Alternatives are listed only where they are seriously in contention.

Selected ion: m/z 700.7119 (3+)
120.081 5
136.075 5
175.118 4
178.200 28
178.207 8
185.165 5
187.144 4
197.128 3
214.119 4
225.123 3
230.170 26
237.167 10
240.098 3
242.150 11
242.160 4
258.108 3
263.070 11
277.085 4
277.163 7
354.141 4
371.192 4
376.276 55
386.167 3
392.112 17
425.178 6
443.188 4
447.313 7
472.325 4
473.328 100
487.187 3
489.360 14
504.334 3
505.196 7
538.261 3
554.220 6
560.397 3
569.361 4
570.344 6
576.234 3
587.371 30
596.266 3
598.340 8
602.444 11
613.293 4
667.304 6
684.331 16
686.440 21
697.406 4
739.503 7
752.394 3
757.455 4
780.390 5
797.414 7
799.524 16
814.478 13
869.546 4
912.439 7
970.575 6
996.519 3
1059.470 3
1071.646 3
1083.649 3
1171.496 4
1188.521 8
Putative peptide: LQEQNAIDM[Oxidation]EIIVNPK[TMT6plex]
Match confidence: secure
Modifications: oxidation on M9 and a TMT 6/10/11-plex tag on K16; Formula: C88[13C]4H155N22[15N]O30S; Error: +0.2 ppm; Share of listed intensity explained: 67%; Bonds covered: 13 of 15; Protein's organism: Mus musculus; Neutral mass: 2099.114 Da
Peak labels: {"y2": 473.328, "y1": 376.276, "y3": 587.371, "tag ion": 230.170, "y4": 686.440, "DM[Oxidation]E internal": 392.112, "b6": 684.331, "y5": 799.524, "b2": 242.150, "DM[Oxidation] internal": 263.070, "y2++": 237.167, "b10": 1188.521, "b7": 797.414, "IDM[Oxidation]E internal": 505.196, "b8": 912.439, "b6-NH3": 667.304, "y3-NH3": 570.344, "b7-NH3": 780.390, "b5": 613.293, "M[Oxidation]E internal": 277.085, "y3-H2O": 569.361, "VN internal": 214.119, "b3": 371.192, "b10-NH3": 1171.496, "EQNA internal": 443.188, "b5-NH3": 596.266, "QE internal": 258.108, "QEQ internal": 386.167, "QE-H2O internal": 240.098, "b2-NH3": 225.123, "b9": 1059.470}

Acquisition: Biological source: Mus musculus. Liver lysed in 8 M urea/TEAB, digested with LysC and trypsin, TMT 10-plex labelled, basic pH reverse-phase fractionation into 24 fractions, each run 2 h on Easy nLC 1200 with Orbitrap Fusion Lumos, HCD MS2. Experimental condition: run type: fraction series; material: liver; genotype: Hlcs floxed; time: 24 h fasted; tmt mix: eGFP-injected control and iCre-injected Hlcs liver knockout; fraction: 22. Proteolysis was carried out with trypsin. Instrument: Orbitrap Fusion Lumos, HCD.